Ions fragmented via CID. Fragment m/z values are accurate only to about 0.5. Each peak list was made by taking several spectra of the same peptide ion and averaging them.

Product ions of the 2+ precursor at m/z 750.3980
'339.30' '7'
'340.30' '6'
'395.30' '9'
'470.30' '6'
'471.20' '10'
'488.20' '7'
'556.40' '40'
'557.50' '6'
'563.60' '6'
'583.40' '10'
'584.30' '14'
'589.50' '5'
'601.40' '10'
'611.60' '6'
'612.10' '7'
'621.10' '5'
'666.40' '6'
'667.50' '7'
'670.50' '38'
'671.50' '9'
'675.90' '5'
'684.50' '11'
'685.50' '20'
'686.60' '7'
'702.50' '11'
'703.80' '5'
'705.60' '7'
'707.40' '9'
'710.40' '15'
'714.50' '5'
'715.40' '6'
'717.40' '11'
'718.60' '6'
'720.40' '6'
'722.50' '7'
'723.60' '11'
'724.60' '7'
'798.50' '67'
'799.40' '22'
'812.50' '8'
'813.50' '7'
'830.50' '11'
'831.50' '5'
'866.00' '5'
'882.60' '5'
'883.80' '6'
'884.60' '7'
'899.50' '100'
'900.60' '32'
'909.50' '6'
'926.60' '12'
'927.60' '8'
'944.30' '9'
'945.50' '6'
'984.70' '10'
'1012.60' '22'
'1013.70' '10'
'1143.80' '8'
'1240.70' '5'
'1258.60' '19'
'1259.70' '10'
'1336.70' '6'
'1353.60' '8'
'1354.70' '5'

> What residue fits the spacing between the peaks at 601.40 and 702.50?
Delta = 101.10; match: threonine (T) (residue mass 101.05).

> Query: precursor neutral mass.
Applying (m/z − 1.00728) × 2 yields 1498.781 Da.

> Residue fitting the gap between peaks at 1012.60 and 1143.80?
A residue mass of 131.04, that of methionine (M), matches the observed gap of 131.20.

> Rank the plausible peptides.
QIDMLTGANPQALK [secure, 99%]

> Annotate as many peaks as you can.
* 556.40 = y5
* 670.50 = y6
* 798.50 = y8
* 899.50 = y9
* 1012.60 = y10
* 1143.80 = y11
* 1258.60 = y12
* 488.20 = b4
* 601.40 = b5
* 702.50 = b6
* 830.50 = b8
* 882.60 = y9-NH3
* 339.30 = b3-H2O
* 470.30 = b4-H2O
* 471.20 = b4-NH3
* 583.40 = b5-H2O
* 584.30 = b5-NH3
* 684.50 = b6-H2O
* 685.50 = b6-NH3
* 812.50 = b8-H2O
* 1336.70 = b13-NH3
* 557.50 = y5 13C
* 671.50 = y6 13C
* 799.40 = y8 13C
* 831.50 = b8 13C
* 900.60 = y9 13C
* 1013.70 = y10 13C
* 1259.70 = y12 13C

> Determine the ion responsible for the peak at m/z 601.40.
m/z 601.40 = b5; the first 5 residues (QIDML), charge 1+.